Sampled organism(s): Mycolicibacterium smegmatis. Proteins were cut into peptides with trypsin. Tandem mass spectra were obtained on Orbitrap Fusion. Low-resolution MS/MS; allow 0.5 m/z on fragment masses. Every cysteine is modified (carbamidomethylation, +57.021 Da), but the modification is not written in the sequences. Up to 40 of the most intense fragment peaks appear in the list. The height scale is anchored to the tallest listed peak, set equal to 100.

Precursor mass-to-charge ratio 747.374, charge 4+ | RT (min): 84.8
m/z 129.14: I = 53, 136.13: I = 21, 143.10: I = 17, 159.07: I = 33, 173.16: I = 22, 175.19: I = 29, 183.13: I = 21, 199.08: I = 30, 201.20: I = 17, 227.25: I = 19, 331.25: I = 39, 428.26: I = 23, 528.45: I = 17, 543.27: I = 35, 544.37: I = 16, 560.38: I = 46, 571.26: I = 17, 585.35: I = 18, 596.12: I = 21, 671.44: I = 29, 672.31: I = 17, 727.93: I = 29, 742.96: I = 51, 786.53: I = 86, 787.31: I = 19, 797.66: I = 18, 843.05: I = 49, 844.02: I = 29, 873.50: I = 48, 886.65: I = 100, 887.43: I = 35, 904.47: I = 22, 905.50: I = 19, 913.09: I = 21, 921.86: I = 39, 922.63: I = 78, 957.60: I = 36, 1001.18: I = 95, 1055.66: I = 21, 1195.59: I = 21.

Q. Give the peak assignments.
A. 136.13: imm. Y, 159.07: imm. W, 175.19: y1, 331.25: y2, 428.26: b4 or y3-H2O, 543.27: y4-H2O, 544.37: y4-H2O isotope, 560.38: y9 2+, 671.44: b7, 786.53: y13 2+, 843.05: y14 2+, 873.50: b9, 886.65: y15 2+, 913.09: y16-H2O 2+, 921.86: y16 2+, 957.60: y17 2+, 1001.18: y18 2+, 1055.66: b11-H2O

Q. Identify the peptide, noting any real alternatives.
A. {"KLSVSGVSDLSAASLSYSDLTTGWDDRR": "very strong, 99%"}

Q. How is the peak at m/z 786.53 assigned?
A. The ion observed at m/z 786.53 is y13 2+. It represents the last 13 residues (SYSDLTTGWDDRR), charge 2+.